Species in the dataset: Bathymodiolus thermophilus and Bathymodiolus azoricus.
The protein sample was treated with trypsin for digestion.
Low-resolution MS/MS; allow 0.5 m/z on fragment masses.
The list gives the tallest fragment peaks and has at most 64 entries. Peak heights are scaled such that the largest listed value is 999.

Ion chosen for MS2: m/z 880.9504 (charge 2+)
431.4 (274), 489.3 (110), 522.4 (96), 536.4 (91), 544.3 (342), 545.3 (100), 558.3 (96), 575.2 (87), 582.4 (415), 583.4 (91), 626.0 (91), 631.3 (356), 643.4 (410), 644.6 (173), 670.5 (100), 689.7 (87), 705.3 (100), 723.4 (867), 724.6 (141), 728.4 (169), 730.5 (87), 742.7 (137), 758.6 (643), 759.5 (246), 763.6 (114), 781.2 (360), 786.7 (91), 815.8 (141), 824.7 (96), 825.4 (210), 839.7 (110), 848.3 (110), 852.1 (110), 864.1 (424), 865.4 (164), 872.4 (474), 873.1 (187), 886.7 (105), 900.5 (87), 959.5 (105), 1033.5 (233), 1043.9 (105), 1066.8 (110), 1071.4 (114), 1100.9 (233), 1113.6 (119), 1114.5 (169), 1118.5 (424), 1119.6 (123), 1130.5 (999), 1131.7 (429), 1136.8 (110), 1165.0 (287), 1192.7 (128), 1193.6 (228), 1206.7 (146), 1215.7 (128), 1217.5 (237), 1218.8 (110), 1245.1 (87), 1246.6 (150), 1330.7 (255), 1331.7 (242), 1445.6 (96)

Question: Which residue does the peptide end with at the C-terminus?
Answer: Arginine, written R.

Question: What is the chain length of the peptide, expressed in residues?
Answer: 16 amino acid residues.

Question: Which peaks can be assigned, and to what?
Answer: {"y4": 431.4, "y5 +I": 544.3, "y6 +V": 643.4, "y7 +D": 758.6, "y8 +K": 886.7, "y9 +F": 1033.5, "y10 +P": 1130.5, "y13++ +NSN": 723.4, "y14++ +D": 781.2, "y15++ +S": 824.7, "b6": 631.3, "b7 +P": 728.4, "b10 +FKD": 1118.5, "b11 +V": 1217.5, "b12 +I": 1330.7, "y10-NH3": 1113.6, "a5": 489.3, "precursor-H2O++": 872.4, "y5 isotope": 545.3, "y6 isotope": 644.6, "y7 isotope": 759.5, "b10 isotope": 1119.6, "y10 isotope": 1131.7}

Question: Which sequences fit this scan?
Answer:
  ISDNSNPFKDVIGAQR, 99%